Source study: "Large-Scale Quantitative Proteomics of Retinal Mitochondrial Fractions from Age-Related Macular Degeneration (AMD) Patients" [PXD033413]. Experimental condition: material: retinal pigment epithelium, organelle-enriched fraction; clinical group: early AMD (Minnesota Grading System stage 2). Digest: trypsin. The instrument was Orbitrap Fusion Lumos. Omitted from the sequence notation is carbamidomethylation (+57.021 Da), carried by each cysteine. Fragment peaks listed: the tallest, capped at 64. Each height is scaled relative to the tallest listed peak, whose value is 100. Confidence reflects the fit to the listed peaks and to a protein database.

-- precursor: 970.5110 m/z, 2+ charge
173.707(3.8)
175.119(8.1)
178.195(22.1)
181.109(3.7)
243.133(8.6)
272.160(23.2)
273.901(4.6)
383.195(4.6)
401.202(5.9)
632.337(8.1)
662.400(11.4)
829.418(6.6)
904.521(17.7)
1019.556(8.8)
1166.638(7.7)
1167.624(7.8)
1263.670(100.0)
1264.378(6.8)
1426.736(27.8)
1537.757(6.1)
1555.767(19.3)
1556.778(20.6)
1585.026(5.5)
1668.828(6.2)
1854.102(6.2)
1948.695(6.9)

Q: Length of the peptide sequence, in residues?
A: The peptide has 16 residues.

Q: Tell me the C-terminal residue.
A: That is arginine (R).

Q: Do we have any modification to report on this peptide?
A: No, none to report.

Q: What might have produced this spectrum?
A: TGIIEYPFDLENIIFR [firm, 99%]

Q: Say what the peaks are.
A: 175.119 -> y1, 662.400 -> y5, 904.521 -> y7, 1019.556 -> y8, 1166.638 -> y9, 1263.670 -> y10, 632.337 -> y10²⁺, 1426.736 -> y11, 1555.767 -> y12, 272.160 -> b3, 1537.757 -> y12-H2O, 243.133 -> int(IE), 1556.778 -> y12 iso1

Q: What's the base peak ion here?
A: For m/z 1263.670, the assignment is y10: the last 10 residues (PFDLENIIFR), charge 1+.

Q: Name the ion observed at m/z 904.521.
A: Ion: y7. m/z: 904.521. Corresponds to the last 7 residues (LENIIFR), charge 1+.

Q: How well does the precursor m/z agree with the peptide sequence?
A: The error is -0.9 ppm relative to the theoretical m/z of 970.5118.